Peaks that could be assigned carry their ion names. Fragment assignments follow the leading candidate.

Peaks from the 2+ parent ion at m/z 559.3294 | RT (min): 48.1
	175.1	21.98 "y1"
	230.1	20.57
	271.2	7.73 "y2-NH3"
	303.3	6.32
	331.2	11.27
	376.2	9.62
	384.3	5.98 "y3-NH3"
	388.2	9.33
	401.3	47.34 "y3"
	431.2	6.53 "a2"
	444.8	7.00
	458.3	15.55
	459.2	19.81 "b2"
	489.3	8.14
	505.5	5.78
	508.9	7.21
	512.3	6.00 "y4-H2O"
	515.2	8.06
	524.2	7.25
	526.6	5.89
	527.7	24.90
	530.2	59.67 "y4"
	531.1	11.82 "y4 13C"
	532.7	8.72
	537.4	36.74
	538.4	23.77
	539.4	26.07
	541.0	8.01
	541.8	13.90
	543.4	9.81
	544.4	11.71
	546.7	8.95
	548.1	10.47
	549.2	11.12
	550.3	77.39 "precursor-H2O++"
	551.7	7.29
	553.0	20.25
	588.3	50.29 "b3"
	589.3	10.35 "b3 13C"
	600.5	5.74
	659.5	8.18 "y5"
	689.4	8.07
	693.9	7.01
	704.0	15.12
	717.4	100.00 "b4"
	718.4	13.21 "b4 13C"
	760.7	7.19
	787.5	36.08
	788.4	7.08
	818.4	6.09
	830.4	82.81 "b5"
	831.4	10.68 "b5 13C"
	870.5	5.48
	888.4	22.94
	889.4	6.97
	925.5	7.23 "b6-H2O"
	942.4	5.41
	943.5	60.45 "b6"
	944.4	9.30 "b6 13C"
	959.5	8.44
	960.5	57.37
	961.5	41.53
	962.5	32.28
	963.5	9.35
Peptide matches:
#1 (+229.16)-QTEELIR	0.95
Modifications: a TMT 6/10/11-plex tag on the N-terminus
Calculated mass: 1116.6342 Da
Precursor mass error: +9.0 ppm
Matched intensity: 50%
Bonds covered: 5 of 6
Measured neutral mass: 1116.644 Da

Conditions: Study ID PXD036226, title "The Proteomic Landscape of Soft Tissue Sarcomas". Source organism: Homo sapiens. Recorded for this sample: material: formalin-fixed paraffin-embedded tumour tissue; clinical group: soft tissue sarcoma; mixed: 10 sarcoma patient samples plus pooled reference; fraction: high-pH fraction 04. The peptides result from digestion with trypsin. Tandem mass spectra were obtained on Orbitrap Fusion Lumos by means of CID fragmentation. Expect fragment mass errors of up to 0.5 m/z.